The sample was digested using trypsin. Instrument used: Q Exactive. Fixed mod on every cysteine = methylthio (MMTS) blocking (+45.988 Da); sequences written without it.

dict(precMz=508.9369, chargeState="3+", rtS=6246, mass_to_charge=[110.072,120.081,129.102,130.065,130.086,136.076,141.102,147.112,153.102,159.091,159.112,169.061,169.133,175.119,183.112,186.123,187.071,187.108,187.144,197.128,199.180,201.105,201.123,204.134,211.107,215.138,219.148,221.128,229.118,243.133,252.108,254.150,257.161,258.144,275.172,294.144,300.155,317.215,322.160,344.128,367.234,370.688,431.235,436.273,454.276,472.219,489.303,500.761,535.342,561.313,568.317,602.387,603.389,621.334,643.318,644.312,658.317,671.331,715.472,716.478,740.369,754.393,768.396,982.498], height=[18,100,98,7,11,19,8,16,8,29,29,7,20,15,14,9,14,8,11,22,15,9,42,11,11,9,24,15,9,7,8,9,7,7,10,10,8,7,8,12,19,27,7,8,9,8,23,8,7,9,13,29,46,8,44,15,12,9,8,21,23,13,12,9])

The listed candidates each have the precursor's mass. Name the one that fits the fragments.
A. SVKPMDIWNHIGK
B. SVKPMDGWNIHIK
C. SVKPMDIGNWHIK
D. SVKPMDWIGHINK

Result: A, SVKPMDIWNHIGK.

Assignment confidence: 99%
Assignments: imm H at 110.072; y1-18 at 129.102; y1-17 at 130.086; y1 at 147.112; imm W at 159.091; y3^2 at 159.112; y2-18 at 186.123; b2 at 187.108; y2 at 204.134; y3 at 317.215; y4 at 454.276; y5 at 568.317; b6 at 658.317; y6 at 754.393; y8 at 982.498